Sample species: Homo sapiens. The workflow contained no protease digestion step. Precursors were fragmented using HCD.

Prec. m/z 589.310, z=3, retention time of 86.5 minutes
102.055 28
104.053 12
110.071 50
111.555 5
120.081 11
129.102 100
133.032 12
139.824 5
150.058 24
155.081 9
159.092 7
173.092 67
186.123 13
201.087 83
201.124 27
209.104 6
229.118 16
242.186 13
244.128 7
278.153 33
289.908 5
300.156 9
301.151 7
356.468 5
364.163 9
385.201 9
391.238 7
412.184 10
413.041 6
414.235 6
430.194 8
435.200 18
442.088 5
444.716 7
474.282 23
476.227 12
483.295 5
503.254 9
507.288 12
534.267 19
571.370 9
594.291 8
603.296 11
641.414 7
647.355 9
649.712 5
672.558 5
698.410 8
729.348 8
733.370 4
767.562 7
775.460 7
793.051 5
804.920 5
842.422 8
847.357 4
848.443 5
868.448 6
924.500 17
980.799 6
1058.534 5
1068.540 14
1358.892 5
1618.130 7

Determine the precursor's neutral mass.
1764.908 Da. Working: subtract the proton mass 1.00728 from the m/z, then multiply by 3.

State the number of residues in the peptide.
It contains 16 residues.

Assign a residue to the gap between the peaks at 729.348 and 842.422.
The match is leucine or isoleucine (L/I): gap 113.074, residue mass 113.084.

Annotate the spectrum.
y1: 150.06
y2: 278.15
y3: 391.24
y6: 698.41
y8: 924.50
b2: 201.09
b3: 300.16
b7: 729.35
b8: 842.42
b10: 1068.54
b11²⁺: 603.30
b11-H2O²⁺: 594.29
a2: 173.09
int(GKD): 301.15
int(PEH): 364.16
int(VEGK): 414.24
int(EGKD): 430.19
int(PEHA): 435.20
int(PEHAV): 534.27
int(PEHAVL): 647.36
immonium E: 102.06
immonium M: 104.05
immonium H: 110.07

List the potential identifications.
AEVEGKDLPEHAVLKM [confident, 99%]

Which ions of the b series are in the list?
b2, b3, b7, b8, b10 and b11.

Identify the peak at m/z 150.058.
Peak at m/z 150.058, assigned y1: the last residue (M), charge 1+.

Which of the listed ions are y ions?
y1, y2, y3, y6 and y8.

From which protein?
Heterogeneous nuclear ribonucleoprotein U (HNRNPU, Q00839), residues 621 to 636.